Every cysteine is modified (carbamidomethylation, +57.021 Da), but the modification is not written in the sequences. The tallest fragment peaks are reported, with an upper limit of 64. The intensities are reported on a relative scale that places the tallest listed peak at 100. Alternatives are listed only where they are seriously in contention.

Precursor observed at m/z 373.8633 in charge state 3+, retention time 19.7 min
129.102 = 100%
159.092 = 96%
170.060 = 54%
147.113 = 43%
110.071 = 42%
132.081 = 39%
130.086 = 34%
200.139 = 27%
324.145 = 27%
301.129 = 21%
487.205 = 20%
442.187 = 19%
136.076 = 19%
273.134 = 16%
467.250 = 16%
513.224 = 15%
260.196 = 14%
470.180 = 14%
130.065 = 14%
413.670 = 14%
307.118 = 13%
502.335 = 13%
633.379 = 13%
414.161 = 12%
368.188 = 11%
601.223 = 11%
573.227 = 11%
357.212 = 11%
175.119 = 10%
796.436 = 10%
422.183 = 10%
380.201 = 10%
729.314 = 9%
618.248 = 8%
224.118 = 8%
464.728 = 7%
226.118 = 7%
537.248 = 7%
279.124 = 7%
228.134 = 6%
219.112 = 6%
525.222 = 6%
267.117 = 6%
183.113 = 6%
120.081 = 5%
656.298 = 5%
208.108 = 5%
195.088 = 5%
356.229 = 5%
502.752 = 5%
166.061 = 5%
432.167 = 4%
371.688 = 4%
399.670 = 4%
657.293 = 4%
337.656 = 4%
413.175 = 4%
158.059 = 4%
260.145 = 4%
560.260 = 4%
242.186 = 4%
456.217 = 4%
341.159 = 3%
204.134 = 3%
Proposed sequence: WHYMKNIK 99%
Elemental formula: C53H78N14O11S | Precursor mass error: -1.3 ppm | Cleavages seen: 6 of 7 | Order taken from the database: K5-N6
Labelled peaks:
147.11 y1
260.20 y2
502.34 y4
633.38 y5
796.44 y6
467.25 y7^2
324.15 b2
487.21 b3
618.25 b4
129.10 y1-H2O
130.09 y1-NH3
242.19 y2-H2O
356.23 y3-H2O
357.21 y3-NH3
729.31 b5-NH3
422.18 b6-NH3^2
368.19 p-NH3^3
200.14 internal NI-CO
228.13 internal NI
273.13 internal HY-CO
301.13 internal HY
432.17 internal HYM
537.25 internal YMKN
560.26 internal HYMK
110.07 H immonium
136.08 Y immonium
159.09 W immonium

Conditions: Fragmentation was done with HCD. Origin: chemical peptide synthesis.